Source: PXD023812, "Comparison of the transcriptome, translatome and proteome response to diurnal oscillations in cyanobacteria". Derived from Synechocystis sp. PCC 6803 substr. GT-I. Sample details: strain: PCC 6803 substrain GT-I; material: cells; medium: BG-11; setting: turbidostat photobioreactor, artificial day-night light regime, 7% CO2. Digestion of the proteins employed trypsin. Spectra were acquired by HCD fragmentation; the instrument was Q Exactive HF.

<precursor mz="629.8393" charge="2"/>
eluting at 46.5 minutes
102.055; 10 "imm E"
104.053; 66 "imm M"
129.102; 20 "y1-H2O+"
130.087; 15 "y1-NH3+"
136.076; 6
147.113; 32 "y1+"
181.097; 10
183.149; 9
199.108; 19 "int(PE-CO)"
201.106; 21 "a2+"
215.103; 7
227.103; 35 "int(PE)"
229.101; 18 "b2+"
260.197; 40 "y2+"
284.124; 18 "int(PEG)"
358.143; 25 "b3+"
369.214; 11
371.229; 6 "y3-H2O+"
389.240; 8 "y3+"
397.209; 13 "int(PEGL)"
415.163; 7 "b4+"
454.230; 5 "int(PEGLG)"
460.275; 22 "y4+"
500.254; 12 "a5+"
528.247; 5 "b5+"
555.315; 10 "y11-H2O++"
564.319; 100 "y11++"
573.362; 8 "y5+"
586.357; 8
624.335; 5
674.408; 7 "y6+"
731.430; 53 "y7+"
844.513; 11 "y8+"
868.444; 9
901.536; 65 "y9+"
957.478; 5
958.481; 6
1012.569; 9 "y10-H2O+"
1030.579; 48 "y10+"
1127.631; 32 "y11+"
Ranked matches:
  MPEGLGTIAELK | 0.99
Mods: none
Molecular formula: C55H95N13O18S
Precursor error: +0.1 ppm
Bond coverage: 11 of 11
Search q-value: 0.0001
From protein: Aconitate hydratase B (acnB, P74582)
Position in protein: 207-218
Organism: Synechocystis sp.
Measured neutral mass: 1257.664 Da
Order taken from the database: none